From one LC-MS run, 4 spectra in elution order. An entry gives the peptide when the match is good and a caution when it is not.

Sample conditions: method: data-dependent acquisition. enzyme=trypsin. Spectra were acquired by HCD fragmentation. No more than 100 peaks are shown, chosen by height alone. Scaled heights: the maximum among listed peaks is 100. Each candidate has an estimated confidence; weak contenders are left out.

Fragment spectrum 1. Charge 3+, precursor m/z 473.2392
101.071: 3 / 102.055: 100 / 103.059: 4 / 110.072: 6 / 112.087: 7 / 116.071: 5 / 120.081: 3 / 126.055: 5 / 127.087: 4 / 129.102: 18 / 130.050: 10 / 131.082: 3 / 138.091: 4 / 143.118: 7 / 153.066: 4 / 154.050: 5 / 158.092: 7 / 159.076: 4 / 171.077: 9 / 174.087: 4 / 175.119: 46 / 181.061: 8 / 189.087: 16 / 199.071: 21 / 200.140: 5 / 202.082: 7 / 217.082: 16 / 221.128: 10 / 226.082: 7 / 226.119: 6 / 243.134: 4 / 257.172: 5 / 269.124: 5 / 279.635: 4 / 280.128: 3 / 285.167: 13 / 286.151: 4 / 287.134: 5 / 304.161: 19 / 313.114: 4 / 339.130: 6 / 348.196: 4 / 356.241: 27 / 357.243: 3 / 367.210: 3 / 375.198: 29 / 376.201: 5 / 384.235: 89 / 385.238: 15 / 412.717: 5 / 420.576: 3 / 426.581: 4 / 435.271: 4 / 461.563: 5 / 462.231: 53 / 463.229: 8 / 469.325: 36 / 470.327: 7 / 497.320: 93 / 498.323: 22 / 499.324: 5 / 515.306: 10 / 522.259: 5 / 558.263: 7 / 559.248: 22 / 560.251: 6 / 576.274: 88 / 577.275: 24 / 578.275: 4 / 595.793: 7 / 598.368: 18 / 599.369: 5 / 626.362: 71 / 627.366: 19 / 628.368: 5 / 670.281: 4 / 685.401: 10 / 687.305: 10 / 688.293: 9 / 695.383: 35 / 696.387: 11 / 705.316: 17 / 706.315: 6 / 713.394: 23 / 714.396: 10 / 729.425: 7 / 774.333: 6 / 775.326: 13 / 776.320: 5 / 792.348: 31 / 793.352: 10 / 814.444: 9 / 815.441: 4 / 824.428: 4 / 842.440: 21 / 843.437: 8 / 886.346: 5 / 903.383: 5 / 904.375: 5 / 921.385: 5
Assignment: (cam)-RAVIESENSAER
Chance of being right: 0.70
Fragment assignments: 102.055: imm E | 497.320: b(4)+ | 384.235: b(3)+ | 576.274: y(5)+ | 626.362: b(5)+ | 462.231: y(4)+ | 175.119: y(1)+ | 469.325: a(4)+ | 695.383: b(6)-H2O+ | 792.348: y(7)+ | 375.198: y(3)+ | 356.241: a(3)+ | 577.275: y(5)+ M+1 | 713.394: b(6)+ | 498.323: b(4)+ M+1 | 559.248: y(5)-NH3+ | 842.440: b(7)+ | 199.071: internal ES-H2O | 304.161: y(2)+ | 627.366: b(5)+ M+1 | 598.368: a(5)+ | 705.316: y(6)+ | 217.082: internal ES | 189.087: internal ES-CO | 385.238: b(3)+ M+1 | 775.326: y(7)-NH3+ | 285.167: b(2)+ | 696.387: b(6)-H2O+ M+1 | 687.305: y(6)-H2O+ | 685.401: a(6)+ | 793.352: y(7)+ M+1 | 714.396: b(6)+ M+1 | 688.293: y(6)-NH3+ | 814.444: a(7)+ | 843.437: b(7)+ M+1 | 558.263: y(5)-H2O+ | 112.087: imm R-NH3 | 470.327: a(4)+ M+1 | 158.092: y(1)-NH3+ | 202.082: internal NS | 774.333: y(7)-H2O+ | 706.315: y(6)+ M+1 | 560.251: y(5)-NH3+ M+1 | 287.134: y(2)-NH3+ | 412.717: b(7)-H2O++ | 376.201: y(3)+ M+1 | 903.383: y(8)-H2O+ | 921.385: y(8)+ | 599.369: a(5)+ M+1 | 257.172: a(2)+ | 628.368: b(5)+ M+2 | 499.324: b(4)+ M+2 | 522.259: b(9)++ | 348.196: b(6)-H2O++ | 578.275: y(5)+ M+2 | 243.134: internal IE | 159.076: internal SA | 824.428: b(7)-H2O+ | 103.059: imm E M+1 | 279.635: y(5)-H2O++ | 286.151: y(2)-H2O+ | 815.441: a(7)+ M+1 | 174.087: internal NS-CO | 131.082: internal SA-CO | 357.243: a(3)+ M+1 | 280.128: y(5)-NH3++ | 367.210: b(3)-NH3+

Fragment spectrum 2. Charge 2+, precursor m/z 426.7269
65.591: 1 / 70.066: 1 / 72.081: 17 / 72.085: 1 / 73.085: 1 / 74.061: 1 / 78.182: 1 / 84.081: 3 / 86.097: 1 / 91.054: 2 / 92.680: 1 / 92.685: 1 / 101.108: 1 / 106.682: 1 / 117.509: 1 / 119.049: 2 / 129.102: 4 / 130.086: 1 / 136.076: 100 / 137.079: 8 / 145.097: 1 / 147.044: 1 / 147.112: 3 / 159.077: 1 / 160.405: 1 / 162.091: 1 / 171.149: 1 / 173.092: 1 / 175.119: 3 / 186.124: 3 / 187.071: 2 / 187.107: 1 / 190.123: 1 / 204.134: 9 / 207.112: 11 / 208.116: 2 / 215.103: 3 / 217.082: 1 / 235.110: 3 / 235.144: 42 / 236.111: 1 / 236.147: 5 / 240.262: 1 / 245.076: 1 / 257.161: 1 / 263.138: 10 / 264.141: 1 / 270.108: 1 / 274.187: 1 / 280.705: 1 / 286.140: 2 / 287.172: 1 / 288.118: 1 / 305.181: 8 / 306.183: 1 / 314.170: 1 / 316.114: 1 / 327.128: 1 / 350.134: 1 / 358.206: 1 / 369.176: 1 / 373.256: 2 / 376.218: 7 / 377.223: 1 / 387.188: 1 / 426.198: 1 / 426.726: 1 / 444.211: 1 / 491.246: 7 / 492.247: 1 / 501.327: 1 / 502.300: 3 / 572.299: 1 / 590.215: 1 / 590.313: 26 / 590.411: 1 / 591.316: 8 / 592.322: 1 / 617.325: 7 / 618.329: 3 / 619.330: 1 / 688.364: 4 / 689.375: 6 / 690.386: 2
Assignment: YVVDATGK
Chance of being right: 0.99
Elemental formula: C38H61N9O13; Share of listed intensity explained: 82%
Fragment assignments: 136.076: imm Y | 235.144: a(2)+ | 590.313: y(6)+ | 72.081: imm V | 263.138: b(2)+ | 204.134: y(2)+ | 137.079: imm Y M+1 | 305.181: y(3)+ | 591.316: y(6)+ M+1 | 491.246: y(5)+ | 376.218: y(4)+ | 689.375: y(7)+ | 236.147: a(2)+ M+1 | 129.102: y(1)-H2O+ | 147.112: y(1)+ | 186.124: y(2)-H2O+ | 215.103: internal VD | 84.081: imm K-NH3 | 187.071: internal DA | 286.140: internal VDA | 387.188: internal VDAT | 264.141: b(2)+ M+1 | 358.206: y(4)-H2O+ | 314.170: internal VVD | 377.223: y(4)+ M+1 | 426.726: parent++ | 592.322: y(6)+ M+2 | 287.172: y(3)-H2O+ | 492.247: y(5)+ M+1 | 130.086: y(1)-NH3+ | 288.118: internal DAT | 572.299: y(6)-H2O+ | 73.085: imm V M+1 | 159.077: internal TG | 173.092: internal AT | 145.097: internal AT-CO | 101.108: imm K | 270.108: internal DAT-H2O | 187.107: y(2)-NH3+ | 306.183: y(3)+ M+1 | 74.061: imm T

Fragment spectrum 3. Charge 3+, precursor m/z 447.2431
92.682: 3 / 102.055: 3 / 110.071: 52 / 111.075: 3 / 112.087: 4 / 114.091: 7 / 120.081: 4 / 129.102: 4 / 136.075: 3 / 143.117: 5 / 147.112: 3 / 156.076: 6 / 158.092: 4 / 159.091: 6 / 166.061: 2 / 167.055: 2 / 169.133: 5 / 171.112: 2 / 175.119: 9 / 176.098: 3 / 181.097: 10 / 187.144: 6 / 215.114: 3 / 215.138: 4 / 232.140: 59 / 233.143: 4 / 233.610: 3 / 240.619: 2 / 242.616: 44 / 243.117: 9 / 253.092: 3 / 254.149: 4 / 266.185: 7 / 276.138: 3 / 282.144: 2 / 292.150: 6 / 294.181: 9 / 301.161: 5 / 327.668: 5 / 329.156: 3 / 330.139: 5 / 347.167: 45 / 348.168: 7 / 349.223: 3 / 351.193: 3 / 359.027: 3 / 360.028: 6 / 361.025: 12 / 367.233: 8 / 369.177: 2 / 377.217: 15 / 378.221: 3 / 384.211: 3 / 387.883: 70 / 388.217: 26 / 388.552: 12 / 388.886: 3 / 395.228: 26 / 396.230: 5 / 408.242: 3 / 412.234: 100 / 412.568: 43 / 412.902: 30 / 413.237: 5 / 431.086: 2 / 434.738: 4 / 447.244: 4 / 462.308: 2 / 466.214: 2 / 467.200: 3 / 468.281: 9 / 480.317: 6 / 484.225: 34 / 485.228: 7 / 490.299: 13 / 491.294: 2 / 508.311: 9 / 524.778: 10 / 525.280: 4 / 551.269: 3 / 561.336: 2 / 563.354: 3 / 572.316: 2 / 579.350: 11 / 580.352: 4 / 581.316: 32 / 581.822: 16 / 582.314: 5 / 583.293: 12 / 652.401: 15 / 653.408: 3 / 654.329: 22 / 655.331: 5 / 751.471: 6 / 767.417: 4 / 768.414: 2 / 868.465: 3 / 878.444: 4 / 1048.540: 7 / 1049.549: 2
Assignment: no confident match

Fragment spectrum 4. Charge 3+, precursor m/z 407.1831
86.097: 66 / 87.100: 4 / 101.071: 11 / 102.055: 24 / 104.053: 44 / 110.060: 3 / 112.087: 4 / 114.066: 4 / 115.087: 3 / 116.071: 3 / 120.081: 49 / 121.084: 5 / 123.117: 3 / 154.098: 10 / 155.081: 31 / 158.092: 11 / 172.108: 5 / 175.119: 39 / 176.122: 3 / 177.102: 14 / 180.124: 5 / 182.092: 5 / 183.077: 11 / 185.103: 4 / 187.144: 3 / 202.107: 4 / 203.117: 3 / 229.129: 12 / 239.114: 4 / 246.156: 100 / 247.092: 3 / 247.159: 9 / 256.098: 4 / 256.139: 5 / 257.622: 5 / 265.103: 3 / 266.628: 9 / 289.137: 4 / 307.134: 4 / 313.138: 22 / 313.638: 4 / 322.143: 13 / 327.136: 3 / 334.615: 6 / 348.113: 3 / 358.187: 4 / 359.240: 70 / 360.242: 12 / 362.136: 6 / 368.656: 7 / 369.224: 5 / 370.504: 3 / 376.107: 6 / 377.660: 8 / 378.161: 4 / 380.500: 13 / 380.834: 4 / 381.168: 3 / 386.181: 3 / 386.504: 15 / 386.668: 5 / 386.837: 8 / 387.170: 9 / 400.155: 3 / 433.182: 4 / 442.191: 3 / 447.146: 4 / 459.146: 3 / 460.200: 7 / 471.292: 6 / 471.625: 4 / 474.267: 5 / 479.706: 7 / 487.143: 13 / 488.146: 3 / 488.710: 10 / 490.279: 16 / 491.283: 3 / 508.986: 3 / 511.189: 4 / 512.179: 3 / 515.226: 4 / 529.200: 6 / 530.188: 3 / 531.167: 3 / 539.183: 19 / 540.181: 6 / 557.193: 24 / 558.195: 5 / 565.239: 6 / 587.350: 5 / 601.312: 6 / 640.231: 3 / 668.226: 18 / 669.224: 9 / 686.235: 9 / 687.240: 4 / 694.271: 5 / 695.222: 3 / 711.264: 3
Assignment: QATFEEMIAR with an aluminium ion in place of three protons (+23.958 Da); the site is not settled
Chance of being right: 0.90
Fragment assignments: 246.156: y(2)+ | 359.240: y(3)+ | 86.097: imm L/I | 120.081: imm F | 104.053: imm M | 175.119: y(1)+ | 102.055: imm E | 313.138: y(5)-H2O++ | 490.279: y(4)+ | 322.143: y(5)++ | 360.242: y(3)+ M+1 | 229.129: y(2)-NH3+ | 183.077: b(2)-NH3+ | 158.092: y(1)-NH3+ | 101.071: a(1)+ | 247.159: y(2)+ M+1 | 377.660: y(6)-H2O++ | 460.200: y(7)++ | 386.668: y(6)++ | 172.108: a(2)+ | 182.092: b(2)-H2O+ | 121.084: imm F M+1 | 180.124: y(3)++ | 313.638: y(5)-H2O++ M+1 | 378.161: y(6)-H2O++ M+1 | 112.087: imm R-NH3 | 307.134: y(7)+++ | 87.100: imm L/I M+1 | 491.283: y(4)+ M+1 | 531.167: internal TFEE(al) | 176.122: y(1)+ M+1